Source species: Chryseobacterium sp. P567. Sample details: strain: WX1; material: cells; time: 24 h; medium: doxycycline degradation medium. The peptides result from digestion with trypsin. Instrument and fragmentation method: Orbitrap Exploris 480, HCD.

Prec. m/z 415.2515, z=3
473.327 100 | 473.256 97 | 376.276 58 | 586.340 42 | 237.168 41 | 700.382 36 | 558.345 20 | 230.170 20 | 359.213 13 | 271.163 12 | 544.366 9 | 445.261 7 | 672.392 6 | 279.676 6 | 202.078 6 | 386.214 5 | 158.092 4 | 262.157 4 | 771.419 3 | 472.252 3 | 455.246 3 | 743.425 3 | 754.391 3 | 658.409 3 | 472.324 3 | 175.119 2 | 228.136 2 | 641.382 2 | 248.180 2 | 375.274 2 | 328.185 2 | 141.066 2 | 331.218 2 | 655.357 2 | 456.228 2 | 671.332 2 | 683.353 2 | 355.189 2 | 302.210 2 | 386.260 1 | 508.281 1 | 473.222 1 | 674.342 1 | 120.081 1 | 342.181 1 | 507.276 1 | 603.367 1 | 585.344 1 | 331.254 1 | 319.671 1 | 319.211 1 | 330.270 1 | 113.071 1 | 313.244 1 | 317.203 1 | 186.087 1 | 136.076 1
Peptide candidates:
#1 (tmt)-ENINAPK(tmt) - 0.99
Mods: a TMT 6/10/11-plex tag on the N-terminus and a TMT 6/10/11-plex tag on K7; Chemical formula: C49[13C]8H96N12[15N]2O16; Precursor mass error: -0.9 ppm
Fragment matches: y1 376.276 | y2 473.327 | y2++ 237.168 | y3 544.366 | y4 658.409 | b1 359.213 | b2 473.256 | b3 586.340 | b4 700.382 | b5 771.419 | y4-NH3 641.382 | b2-H2O 455.246 | b2-NH3 456.228 | b4-NH3 683.353 | b5-NH3 754.391 | a1 331.218 | a2 445.261 | a3 558.345 | a4 672.392 | a5 743.425 | internal NA-CO 158.092 | internal NA 186.087 | internal NI 228.136 | cleaved tag 230.170